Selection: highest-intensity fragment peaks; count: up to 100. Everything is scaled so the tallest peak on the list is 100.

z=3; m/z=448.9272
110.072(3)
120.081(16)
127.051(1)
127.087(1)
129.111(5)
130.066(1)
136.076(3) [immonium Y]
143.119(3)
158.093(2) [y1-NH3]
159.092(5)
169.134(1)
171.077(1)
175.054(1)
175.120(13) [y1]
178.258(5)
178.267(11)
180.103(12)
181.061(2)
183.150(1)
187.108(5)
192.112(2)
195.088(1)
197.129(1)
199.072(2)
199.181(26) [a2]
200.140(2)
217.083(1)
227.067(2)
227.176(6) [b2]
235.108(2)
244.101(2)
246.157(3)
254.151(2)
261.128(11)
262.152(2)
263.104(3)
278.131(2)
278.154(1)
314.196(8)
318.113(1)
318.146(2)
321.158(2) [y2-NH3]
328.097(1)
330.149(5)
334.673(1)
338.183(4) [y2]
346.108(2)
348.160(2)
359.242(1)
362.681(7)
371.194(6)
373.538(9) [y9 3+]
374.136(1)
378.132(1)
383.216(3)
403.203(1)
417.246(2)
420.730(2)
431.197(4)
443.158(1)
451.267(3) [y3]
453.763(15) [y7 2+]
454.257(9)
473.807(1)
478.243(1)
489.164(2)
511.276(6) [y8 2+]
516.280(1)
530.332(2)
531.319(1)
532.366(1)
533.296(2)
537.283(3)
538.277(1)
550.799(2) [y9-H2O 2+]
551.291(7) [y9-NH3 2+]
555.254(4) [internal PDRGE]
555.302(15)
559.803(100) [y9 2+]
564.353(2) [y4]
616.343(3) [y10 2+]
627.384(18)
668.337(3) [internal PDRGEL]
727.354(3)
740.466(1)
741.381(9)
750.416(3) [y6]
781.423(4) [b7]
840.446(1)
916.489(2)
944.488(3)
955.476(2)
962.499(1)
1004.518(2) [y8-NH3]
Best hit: LLPDRGELLYR [very strong]
Calculated mass: 1343.7561 Da
Share of listed intensity explained: 47%
Bond coverage: 9 of 10
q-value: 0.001
From protein: Hypothetical conserved protein (RHE_CH01595, Q2K9T9)
Measured neutral mass: 1343.760 Da
Another precursor seems to contribute: EDFDVWTAHAR (3+), giving y2 246.157, y3 383.216, y5 555.302, y6 741.381, y7 840.446, y8 955.476

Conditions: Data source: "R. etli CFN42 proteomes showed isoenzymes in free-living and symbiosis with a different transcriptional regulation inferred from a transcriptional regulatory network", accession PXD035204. Organism: Rhizobium etli CFN 42. Cells lysed in urea/CHAPS, reduced, alkylated with IAA, ethanol-precipitated, lysines chemically acetylated, trypsin-digested, SDC removed; nano-LC-MS/MS on Orbitrap, MaxQuant label-free identification. Conditions of this sample: strain: CFN42; material: bacteroids from root nodules; setting: symbiosis with Phaseolus vulgaris; time: 18 days post-inoculation. Protease for the digest: trypsin. MS2 spectra: HCD, acquired on LTQ.